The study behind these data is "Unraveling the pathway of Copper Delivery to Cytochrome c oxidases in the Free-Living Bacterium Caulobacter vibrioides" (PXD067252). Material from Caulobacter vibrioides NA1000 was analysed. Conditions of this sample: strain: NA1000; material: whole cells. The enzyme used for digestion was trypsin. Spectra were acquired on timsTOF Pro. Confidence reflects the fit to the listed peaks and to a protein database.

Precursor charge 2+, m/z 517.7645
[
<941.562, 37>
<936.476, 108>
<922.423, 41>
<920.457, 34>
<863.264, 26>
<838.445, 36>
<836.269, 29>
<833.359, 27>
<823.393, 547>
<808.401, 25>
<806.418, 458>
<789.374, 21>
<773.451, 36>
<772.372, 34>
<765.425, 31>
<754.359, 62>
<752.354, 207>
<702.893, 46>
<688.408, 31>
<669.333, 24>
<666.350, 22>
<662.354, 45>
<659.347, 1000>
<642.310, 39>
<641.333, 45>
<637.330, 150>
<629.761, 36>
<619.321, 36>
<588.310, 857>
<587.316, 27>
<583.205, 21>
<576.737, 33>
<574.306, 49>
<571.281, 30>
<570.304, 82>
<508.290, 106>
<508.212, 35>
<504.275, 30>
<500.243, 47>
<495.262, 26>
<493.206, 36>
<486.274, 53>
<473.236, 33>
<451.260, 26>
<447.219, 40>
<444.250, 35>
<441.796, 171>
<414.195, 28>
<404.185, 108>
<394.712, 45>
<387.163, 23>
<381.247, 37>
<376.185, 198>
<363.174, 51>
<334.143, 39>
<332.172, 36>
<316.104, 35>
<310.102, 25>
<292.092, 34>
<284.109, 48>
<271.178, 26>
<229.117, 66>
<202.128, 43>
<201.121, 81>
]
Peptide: DLFAALNDR - 98%
Mods: none | Theoretical neutral mass: 1033.5193 Da | Precursor mass error: -4.6 ppm | Matched intensity: 54% | Protein: Cation/multidrug efflux pump acrB4 (acrB4, A0A0H3C9A9) | Measured neutral mass: 1033.514 Da | Stretches of unproven order: D1-L2, A5-L6, N7-R9
Assignments: 201.12 [a2+] | 229.12 [b2+] | 376.19 [b3+] | 387.16 [y3-NH3+] | 394.71 [y7-H2O++] | 404.19 [y3+] | 414.20 [ALND internal] | 447.22 [b4+] | 500.24 [b5-H2O+] | 570.30 [y5-H2O+] | 571.28 [y5-NH3+] | 588.31 [y5+] | 641.33 [y6-H2O+] | 642.31 [y6-NH3+] | 659.35 [y6+] | 789.37 [y7-NH3+] | 806.42 [y7+]